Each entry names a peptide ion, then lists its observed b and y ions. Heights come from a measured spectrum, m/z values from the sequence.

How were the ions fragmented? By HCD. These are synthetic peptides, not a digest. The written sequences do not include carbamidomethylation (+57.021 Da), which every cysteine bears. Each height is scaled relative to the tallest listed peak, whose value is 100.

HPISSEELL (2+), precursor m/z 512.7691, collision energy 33
132.102 = 49 [y1+]
235.119 = 28 [b2+]
245.186 = 18 [y2+]
348.203 = 8 [b3+]
435.235 = 5 [b4+]
522.267 = 7 [b5+]
651.310 = 32 [b6+]
780.352 = 100 [b7+]
893.436 = 17 [b8+]

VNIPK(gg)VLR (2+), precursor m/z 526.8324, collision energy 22
175.119 = 3 [y1+]
214.119 = 57 [b2+]
288.203 = 2 [y2+]
327.203 = 29 [b3+]
363.735 = 35 [y5++]
387.271 = 2 [y3+]
420.277 = 26 [y6++]
477.298 = 8 [y7++]
629.409 = 3 [y4+]
666.393 = 1 [b5+]
726.462 = 100 [y5+]
765.462 = 1 [b6+]
839.546 = 16 [y6+]
878.546 = 2 [b7+]
953.589 = 2 [y7+]

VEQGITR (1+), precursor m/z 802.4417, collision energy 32
175.119 = 57 [y1+]
229.118 = 13 [b2+]
276.167 = 10 [y2+]
357.177 = 15 [b3+]
414.198 = 53 [b4+]
446.272 = 12 [y4+]
527.282 = 11 [b5+]
574.331 = 100 [y5+]

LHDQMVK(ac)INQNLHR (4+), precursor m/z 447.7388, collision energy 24
126.079 = 1 [b2++]
175.119 = 10 [y1+]
251.150 = 6 [b2+]
312.178 = 11 [y2+]
313.142 = 3 [b5++]
334.185 = 2 [y5++]
355.537 = 12 [y8+++]
366.177 = 5 [b3+]
388.560 = 9 [y9+++]
391.207 = 25 [y6++]
425.262 = 5 [y3+]
432.240 = 1 [y10+++]
447.749 = 87 [y7++]
494.236 = 36 [b4+]
532.802 = 100 [y8++]
539.305 = 9 [y4+]
561.292 = 1 [b9++]
582.336 = 20 [y9++]
625.276 = 49 [b5+]
667.363 = 11 [y5+]
724.345 = 15 [b6+]
781.406 = 26 [y6+]
894.490 = 13 [y7+]

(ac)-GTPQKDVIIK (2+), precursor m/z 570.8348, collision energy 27
147.113 = 36 [y1+]
201.087 = 5 [b2+]
260.197 = 31 [y2+]
373.281 = 4 [y3+]
384.698 = 2 [b7++]
441.240 = 2 [b8++]
470.795 = 100 [y8++]
472.349 = 13 [y4+]
521.319 = 9 [y9++]
587.376 = 3 [y5+]
669.320 = 8 [b6+]
715.471 = 3 [y6+]
768.389 = 7 [b7+]
843.530 = 2 [y7+]
881.473 = 9 [b8+]
940.583 = 7 [y8+]
994.557 = 4 [b9+]

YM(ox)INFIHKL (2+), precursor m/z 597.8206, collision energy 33
132.102 = 13 [y1+]
260.197 = 71 [y2+]
311.106 = 100 [b2+]
397.256 = 93 [y3+]
424.190 = 10 [b3+]
510.340 = 14 [y4+]
516.289 = 13 [y8++]
538.233 = 10 [b4+]
657.408 = 20 [y5+]
685.301 = 9 [b5+]
771.451 = 63 [y6+]
884.535 = 99 [y7+]
1031.571 = 14 [y8+]

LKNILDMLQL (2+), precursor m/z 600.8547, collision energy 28
132.102 = 22 [y1+]
242.186 = 13 [b2+]
260.160 = 57 [y2+]
349.216 = 2 [b6++]
356.229 = 20 [b3+]
373.245 = 13 [y3+]
414.736 = 8 [b7++]
469.313 = 27 [b4+]
471.278 = 7 [b8++]
504.285 = 5 [y4+]
535.307 = 8 [b9++]
582.397 = 37 [b5+]
619.312 = 4 [y5+]
697.424 = 35 [b6+]
732.396 = 5 [y6+]
828.465 = 100 [b7+]
941.549 = 76 [b8+]
1069.607 = 26 [b9+]
1087.618 = 3 [y9+]

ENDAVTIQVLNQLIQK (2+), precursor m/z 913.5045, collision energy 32
147.113 = 27 [y1+]
244.093 = 15 [b2+]
275.171 = 35 [y2+]
359.120 = 71 [b3+]
388.255 = 44 [y3+]
430.157 = 71 [b4+]
501.340 = 42 [y4+]
529.225 = 26 [b5+]
629.398 = 16 [y5+]
630.273 = 10 [b6+]
743.441 = 60 [y6+]
856.525 = 65 [y7+]
871.416 = 6 [b8+]
955.594 = 53 [y8+]
1083.652 = 79 [y9+]
1196.736 = 47 [y10+]
1297.784 = 100 [y11+]
1396.852 = 19 [y12+]
1467.889 = 5 [y13+]

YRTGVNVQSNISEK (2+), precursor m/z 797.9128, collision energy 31
147.113 = 52 [y1+]
276.155 = 30 [y2+]
320.172 = 17 [b2+]
363.187 = 100 [y3+]
395.714 = 8 [b7++]
403.206 = 2 [y7++]
421.219 = 2 [b3+]
459.743 = 13 [b8++]
476.271 = 19 [y4+]
478.241 = 3 [b4+]
503.259 = 9 [b9++]
560.281 = 13 [b10++]
577.309 = 15 [b5+]
590.314 = 13 [y5+]
616.823 = 17 [b11++]
638.331 = 3 [y12++]
660.339 = 10 [b12++]
677.346 = 27 [y6+]
691.352 = 24 [b6+]
724.860 = 3 [b13++]
790.421 = 52 [b7+]
805.405 = 17 [y7+]
904.473 = 7 [y8+]
918.479 = 46 [b8+]
1005.511 = 19 [b9+]
1018.516 = 8 [y9+]
1117.585 = 3 [y10+]
1119.554 = 49 [b10+]
1174.606 = 4 [y11+]
1232.638 = 43 [b11+]
1275.654 = 14 [y12+]
1319.670 = 24 [b12+]
1448.713 = 30 [b13+]

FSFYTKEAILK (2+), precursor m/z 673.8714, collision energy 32
147.113 = 100 [y1+]
235.108 = 80 [b2+]
260.197 = 80 [y2+]
373.281 = 14 [y3+]
382.176 = 20 [b3+]
401.755 = 8 [y7++]
444.318 = 26 [y4+]
483.287 = 43 [y8++]
487.735 = 4 [b8++]
545.239 = 6 [b4+]
556.821 = 100 [y9++]
573.361 = 32 [y5+]
600.337 = 92 [y10++]
646.287 = 5 [b5+]
701.456 = 45 [y6+]
774.382 = 4 [b6+]
802.503 = 100 [y7+]
903.425 = 11 [b7+]
965.567 = 78 [y8+]
974.462 = 32 [b8+]
1087.546 = 26 [b9+]
1112.635 = 34 [y9+]
1199.667 = 14 [y10+]

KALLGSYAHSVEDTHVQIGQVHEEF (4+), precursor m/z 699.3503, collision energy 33
166.086 = 71 [y1+]
200.139 = 38 [b2+]
313.223 = 33 [b3+]
424.171 = 5 [y3+]
426.307 = 33 [b4+]
471.264 = 52 [b9++]
514.780 = 43 [b10++]
537.271 = 38 [b15+++]
561.230 = 100 [y4+]
570.293 = 10 [b16+++]
612.979 = 33 [b17+++]
628.835 = 19 [b12++]
650.674 = 5 [b18+++]
660.299 = 19 [y5+]
661.828 = 14 [y11++]
669.681 = 19 [b19+++]
686.349 = 76 [b13++]
712.352 = 71 [y12++]
733.424 = 14 [b7+]
736.873 = 24 [b14++]
742.347 = 14 [y19+++]
745.390 = 5 [b21+++]
769.865 = 5 [y13++]
790.365 = 19 [y21+++]
804.461 = 52 [b8+]
828.059 = 14 [y22+++]
834.387 = 24 [y14++]
845.379 = 67 [y7+]
854.936 = 24 [b16++]
865.754 = 10 [y23+++]
883.921 = 10 [y15++]
889.433 = 10 [y24+++]
918.966 = 14 [b17++]
927.437 = 29 [y16++]
958.463 = 33 [y8+]
995.966 = 24 [y17++]
1004.018 = 14 [b19++]
1031.485 = 10 [y18++]
1068.048 = 14 [b20++]
1086.521 = 24 [y9+]
1185.590 = 24 [y10+]

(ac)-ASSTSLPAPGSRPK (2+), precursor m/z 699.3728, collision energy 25
201.087 = 1 [b2+]
244.166 = 2 [y2+]
288.119 = 6 [b3+]
389.167 = 7 [b4+]
405.235 = 7 [y8++]
461.777 = 2 [y9++]
476.199 = 6 [b5+]
505.293 = 2 [y10++]
544.320 = 1 [y5+]
555.817 = 3 [y11++]
589.283 = 2 [b6+]
599.333 = 2 [y12++]
641.373 = 19 [y6+]
642.849 = 3 [y13++]
686.336 = 2 [b7+]
712.410 = 3 [y7+]
809.463 = 100 [y8+]
922.547 = 6 [y9+]
1009.579 = 7 [y10+]
1110.627 = 3 [y11+]

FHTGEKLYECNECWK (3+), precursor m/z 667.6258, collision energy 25
147.113 = 5 [y1+]
285.135 = 78 [b2+]
333.192 = 5 [y2+]
386.182 = 10 [b3+]
407.216 = 2 [b7++]
488.748 = 3 [b8++]
493.223 = 5 [y3+]
553.269 = 3 [b9++]
572.246 = 2 [b5+]
594.726 = 3 [y8++]
622.265 = 3 [y4+]
651.268 = 2 [y9++]
700.341 = 3 [b6+]
715.316 = 5 [y10++]
736.308 = 5 [y5+]
754.827 = 3 [b12++]
808.348 = 18 [y12++]
834.843 = 3 [b13++]
858.871 = 100 [y13++]
896.339 = 12 [y6+]
927.401 = 3 [y14++]
927.882 = 3 [b14++]
1025.381 = 12 [y7+]
1188.445 = 10 [y8+]
1301.529 = 3 [y9+]

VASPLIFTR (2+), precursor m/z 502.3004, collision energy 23
171.113 = 41 [b2+]
175.119 = 1 [y1+]
258.145 = 30 [b3+]
276.167 = 2 [y2+]
325.205 = 2 [y5++]
373.732 = 73 [y6++]
417.248 = 100 [y7++]
423.235 = 17 [y3+]
452.766 = 1 [y8++]
468.282 = 3 [b5+]
536.319 = 18 [y4+]
581.366 = 3 [b6+]
649.403 = 10 [y5+]
746.456 = 63 [y6+]
833.488 = 66 [y7+]
904.525 = 19 [y8+]